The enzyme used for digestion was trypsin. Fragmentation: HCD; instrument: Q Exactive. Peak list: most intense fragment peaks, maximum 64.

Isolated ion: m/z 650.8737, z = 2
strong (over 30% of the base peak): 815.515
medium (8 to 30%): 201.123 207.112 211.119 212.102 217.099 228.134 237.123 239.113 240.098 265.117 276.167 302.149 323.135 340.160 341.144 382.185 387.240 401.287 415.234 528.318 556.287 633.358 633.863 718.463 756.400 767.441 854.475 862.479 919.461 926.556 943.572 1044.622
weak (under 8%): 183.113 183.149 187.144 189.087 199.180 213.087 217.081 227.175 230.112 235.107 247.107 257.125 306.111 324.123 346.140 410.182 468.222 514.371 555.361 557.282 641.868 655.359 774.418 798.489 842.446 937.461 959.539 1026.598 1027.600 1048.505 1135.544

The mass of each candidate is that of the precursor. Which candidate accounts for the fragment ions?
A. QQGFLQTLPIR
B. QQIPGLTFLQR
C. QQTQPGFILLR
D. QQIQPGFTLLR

Choice C (QQTQPGFILLR).

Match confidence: 99%
Fragment matches:
m/z 199.180: internal IL-28
m/z 212.102: internal QT-18
m/z 227.175: internal IL
m/z 230.112: internal QT
m/z 239.113: b2-18
m/z 240.098: b2-17
m/z 257.125: b2
m/z 302.149: internal PGF
m/z 340.160: b3-18
m/z 341.144: b3-17
m/z 401.287: y3
m/z 415.234: internal PGFI
m/z 468.222: b4-18
m/z 514.371: y4
m/z 528.318: internal PGFIL
m/z 641.868: prec-18(2+)
m/z 718.463: y6
m/z 798.489: y7-17
m/z 815.515: y7
m/z 926.556: y8-17
m/z 943.572: y8
m/z 1027.600: y9-17
m/z 1044.622: y9